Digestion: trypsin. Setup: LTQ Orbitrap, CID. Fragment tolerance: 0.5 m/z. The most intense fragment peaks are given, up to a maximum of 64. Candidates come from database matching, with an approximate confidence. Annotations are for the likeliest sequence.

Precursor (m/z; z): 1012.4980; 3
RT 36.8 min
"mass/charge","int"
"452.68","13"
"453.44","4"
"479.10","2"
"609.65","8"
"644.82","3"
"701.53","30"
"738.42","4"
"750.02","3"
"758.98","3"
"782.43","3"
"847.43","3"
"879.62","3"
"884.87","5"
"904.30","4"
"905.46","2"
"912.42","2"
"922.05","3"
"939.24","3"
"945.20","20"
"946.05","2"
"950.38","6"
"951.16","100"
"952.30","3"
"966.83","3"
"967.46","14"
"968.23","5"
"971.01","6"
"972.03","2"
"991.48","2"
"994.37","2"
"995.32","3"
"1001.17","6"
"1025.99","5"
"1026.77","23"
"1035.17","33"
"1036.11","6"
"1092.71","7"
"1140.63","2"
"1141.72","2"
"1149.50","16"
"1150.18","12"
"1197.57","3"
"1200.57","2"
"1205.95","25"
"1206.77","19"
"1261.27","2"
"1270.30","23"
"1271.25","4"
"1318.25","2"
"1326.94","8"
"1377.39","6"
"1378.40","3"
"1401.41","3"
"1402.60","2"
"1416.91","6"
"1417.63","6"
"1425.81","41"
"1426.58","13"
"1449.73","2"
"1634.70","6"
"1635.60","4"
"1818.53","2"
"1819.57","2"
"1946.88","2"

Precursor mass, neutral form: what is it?
Taking the proton mass 1.00728 off the m/z and then multiplying by 3 gives 3034.472 Da.

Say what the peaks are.
m/z 904.30: y7
m/z 452.68: y7²⁺
m/z 644.82: y11²⁺
m/z 701.53: y12²⁺ +L
m/z 758.98: y13²⁺ +D
m/z 971.01: y17²⁺
m/z 1035.17: y18²⁺ +Q
m/z 1092.71: y19²⁺ +D
m/z 1149.50: y20²⁺ +N
m/z 1205.95: y21²⁺ +L
m/z 1270.30: y22²⁺ +K
m/z 1326.94: y23²⁺ +L
m/z 884.87: y23³⁺
m/z 1377.39: y24²⁺ +T
m/z 1425.81: y25²⁺ +P
m/z 951.16: y25³⁺
m/z 738.42: b7
m/z 967.46: b9 +ND
m/z 1634.70: b15
m/z 750.02: y13-H2O²⁺
m/z 1025.99: y18-H2O²⁺
m/z 1140.63: y20-H2O²⁺
m/z 1261.27: y22-H2O²⁺
m/z 945.20: y25-H2O³⁺ or y25-NH3³⁺
m/z 905.46: y7 M+1
m/z 1635.60: b15 M+1

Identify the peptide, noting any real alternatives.
  GQPTLKLNDQGGYFDLAPTDLGENC[Carbamidomethyl]RR (99%)

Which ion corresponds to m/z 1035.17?
The peak at m/z 1035.17 is y18²⁺: the last 18 residues (QGGYFDLAPTDLGENCRR), charge 2+.

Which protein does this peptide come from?
Glutamine synthetase (C8U37_111101, A0A2T5IJL2), residues 144 to 170.